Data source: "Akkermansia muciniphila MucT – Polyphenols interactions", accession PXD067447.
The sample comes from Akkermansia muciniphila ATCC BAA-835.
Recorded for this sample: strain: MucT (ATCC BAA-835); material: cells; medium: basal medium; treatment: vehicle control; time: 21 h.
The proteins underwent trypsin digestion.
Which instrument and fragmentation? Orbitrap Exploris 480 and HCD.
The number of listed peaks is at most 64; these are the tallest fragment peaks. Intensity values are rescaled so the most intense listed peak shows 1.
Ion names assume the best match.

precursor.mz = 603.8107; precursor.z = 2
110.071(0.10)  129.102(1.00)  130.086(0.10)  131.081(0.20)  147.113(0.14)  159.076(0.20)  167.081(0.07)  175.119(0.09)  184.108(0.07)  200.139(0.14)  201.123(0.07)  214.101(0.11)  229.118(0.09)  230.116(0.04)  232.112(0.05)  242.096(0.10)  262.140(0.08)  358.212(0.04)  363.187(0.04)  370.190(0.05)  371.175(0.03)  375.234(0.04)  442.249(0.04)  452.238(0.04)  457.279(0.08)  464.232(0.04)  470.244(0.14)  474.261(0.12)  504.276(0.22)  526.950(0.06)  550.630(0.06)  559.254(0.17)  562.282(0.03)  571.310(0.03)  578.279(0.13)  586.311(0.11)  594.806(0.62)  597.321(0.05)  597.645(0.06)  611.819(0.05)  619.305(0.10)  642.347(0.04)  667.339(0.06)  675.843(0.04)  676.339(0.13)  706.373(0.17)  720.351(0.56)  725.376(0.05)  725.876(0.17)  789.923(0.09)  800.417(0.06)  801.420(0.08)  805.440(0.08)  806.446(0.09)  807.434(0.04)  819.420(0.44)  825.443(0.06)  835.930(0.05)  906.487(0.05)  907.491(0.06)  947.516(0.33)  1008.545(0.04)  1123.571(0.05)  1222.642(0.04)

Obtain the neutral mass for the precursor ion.
That works out to 1205.607 Da: (m/z − 1.00728) × 2.

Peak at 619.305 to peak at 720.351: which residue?
The residue mass of threonine (T) is 101.048, which matches the gap of 101.046.

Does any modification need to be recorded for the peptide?
No, nothing to report.

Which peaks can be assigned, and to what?
175.119 is y1 +R, 375.234 is y3 +TV, 504.276 is y4 +E, 619.305 is y5 +D, 720.351 is y6 +T, 819.420 is y7 +V, 947.516 is y8 +K, 474.261 is y8++, 358.212 is y3-NH3, 242.096 is b2-H2O, 370.190 is b3-H2O, 371.175 is b3-NH3, 470.244 is b4-NH3, 232.112 is a2, 594.806 is precursor-H2O++

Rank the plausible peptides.
QMKVTDETVR, probability 99%
Likely co-fragmented peptide: SAAKVEVDTTVKNTTDK [z=3] - 147.113 is y1, 159.076 is b2, 262.140 is y2, 363.187 is y3, 457.279 is b5, 464.232 is y4, 578.279 is y5, 706.373 is y6, 800.417 is b8, 805.440 is y7, 906.487 is y8